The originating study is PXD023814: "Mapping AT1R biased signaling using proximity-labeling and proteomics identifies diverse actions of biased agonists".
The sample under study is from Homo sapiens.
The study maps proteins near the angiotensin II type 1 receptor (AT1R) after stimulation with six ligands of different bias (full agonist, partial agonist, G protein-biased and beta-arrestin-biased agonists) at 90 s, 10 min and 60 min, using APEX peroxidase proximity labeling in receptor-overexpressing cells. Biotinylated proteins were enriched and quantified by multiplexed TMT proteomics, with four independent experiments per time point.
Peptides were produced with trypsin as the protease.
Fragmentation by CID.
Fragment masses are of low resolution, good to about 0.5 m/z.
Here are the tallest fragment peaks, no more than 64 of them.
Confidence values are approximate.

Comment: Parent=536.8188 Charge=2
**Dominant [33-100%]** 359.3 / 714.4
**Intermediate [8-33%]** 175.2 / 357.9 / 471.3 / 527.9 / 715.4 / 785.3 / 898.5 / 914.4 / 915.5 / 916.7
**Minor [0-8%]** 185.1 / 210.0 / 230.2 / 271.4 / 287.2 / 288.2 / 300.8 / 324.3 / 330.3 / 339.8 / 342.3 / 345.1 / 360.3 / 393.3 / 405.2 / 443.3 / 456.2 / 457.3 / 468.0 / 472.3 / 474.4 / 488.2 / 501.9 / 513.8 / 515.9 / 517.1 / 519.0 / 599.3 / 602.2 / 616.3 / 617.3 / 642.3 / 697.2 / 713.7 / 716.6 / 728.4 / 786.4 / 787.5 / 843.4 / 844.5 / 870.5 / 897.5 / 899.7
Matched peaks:
* 175.2 = y1 +R
* 288.2 = y2 +L
* 359.3 = y3 +A
* 474.4 = y4 +D
* 602.2 = y5 +Q
* 715.4 = y6 +L
* 471.3 = b3 +(+229.16)-GAL
* 599.3 = b4 +Q
* 714.4 = b5 +D
* 785.3 = b6 +A
* 898.5 = b7 +L
* 342.3 = y3-NH3
* 330.3 = a2
* 527.9 = precursor-H2O²⁺
* 360.3 = y3 iso1
* 472.3 = b3 iso1
* 899.7 = b7 iso1
ID: (+229.16)-GALQDALR
Match confidence: 0.99
Calculated monoisotopic mass: 1071.6239 Da
Backbone bonds with an ion: 6 of 7
From protein: Pericentrin (PCNT, O95613)
Residues whose order the peaks leave open: G1-A2